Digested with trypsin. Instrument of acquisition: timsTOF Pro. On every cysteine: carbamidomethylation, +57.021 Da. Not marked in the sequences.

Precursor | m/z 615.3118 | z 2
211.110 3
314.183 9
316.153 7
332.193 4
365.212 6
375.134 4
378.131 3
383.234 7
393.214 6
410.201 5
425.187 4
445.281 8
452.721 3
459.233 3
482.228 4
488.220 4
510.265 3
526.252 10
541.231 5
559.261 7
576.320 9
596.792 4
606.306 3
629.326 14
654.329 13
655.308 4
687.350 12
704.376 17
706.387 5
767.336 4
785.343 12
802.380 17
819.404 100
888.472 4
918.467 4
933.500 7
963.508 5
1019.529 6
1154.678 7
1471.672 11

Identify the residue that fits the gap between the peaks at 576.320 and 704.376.
With a residue mass of 128.059, glutamine (Q) matches the gap of 128.056.

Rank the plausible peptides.
[Gln->pyro-Glu]-QVSIDQMLQGK - 0.99

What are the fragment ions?
y3 332.19, y4 445.28, y5 576.32, y6 704.38, y7 819.40, y7^2 410.20, y9 1019.53, y9^2 510.27, b2 211.11, b5 526.25, b7 785.34, y3-H2O 314.18, y6-NH3 687.35, y7-NH3 802.38, b4-H2O 393.21, b7-H2O 767.34, precursor-H2O^2 606.31, int. SID 316.15, int. DQM 375.13, int. IDQM 488.22

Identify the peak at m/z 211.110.
Peak m/z 211.110 -> b2: the first 2 residues (QV), charge 1+.